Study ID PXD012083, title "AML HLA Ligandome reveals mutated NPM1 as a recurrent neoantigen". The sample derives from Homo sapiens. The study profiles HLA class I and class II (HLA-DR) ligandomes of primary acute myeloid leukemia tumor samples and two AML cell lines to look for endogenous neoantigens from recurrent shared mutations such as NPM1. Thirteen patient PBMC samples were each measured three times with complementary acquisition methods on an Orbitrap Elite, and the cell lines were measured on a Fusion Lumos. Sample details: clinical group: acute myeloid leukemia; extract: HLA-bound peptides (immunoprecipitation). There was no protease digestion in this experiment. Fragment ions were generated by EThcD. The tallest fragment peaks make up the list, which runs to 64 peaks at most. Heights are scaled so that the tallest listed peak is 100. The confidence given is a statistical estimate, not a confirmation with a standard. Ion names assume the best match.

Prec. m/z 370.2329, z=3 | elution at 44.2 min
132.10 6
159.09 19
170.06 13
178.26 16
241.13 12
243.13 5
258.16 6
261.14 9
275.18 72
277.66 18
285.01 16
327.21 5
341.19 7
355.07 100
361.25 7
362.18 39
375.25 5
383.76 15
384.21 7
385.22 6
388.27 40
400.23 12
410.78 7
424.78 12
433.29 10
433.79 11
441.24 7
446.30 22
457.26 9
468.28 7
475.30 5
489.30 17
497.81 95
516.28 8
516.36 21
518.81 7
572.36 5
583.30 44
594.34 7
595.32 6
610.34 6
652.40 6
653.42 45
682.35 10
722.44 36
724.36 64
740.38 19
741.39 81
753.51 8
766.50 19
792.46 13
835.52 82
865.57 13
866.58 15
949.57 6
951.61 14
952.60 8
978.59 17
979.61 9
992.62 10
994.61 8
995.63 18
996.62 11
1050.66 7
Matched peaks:
| m/z | ion |
|---|---|
| 132.10 | y1 |
| 241.13 | b2-NH3 |
| 243.13 | y2-H2O |
| 258.16 | b2 |
| 261.14 | y2 |
| 275.18 | c2 |
| 327.21 | c5++ |
| 375.25 | b6++ |
| 383.76 | c6++ |
| 388.27 | c3 |
| 424.78 | b7++ |
| 433.29 | c7++ |
| 489.30 | b8++ |
| 497.81 | c8++ |
| 516.36 | c4 |
| 594.34 | z5 |
| 653.42 | c5 |
| 722.44 | z6 |
| 766.50 | c6 |
| 835.52 | z7 |
| 865.57 | c7 |
| 992.62 | z8+H |
| 994.61 | c8 |
Interpretation: TRLKHIVEL - 99%
Molecular formula: C50H89N15O13 | Theoretical neutral mass: 1107.6764 Da | Precursor error: +0.4 ppm | Intensity explained: 44% | Source protein: Fanconi anemia group D2 protein (FANCD2, Q9BXW9) | Residues: 814-822 | Precursor neutral mass: 1107.677 Da | Residues the ladder does not order: T1-R2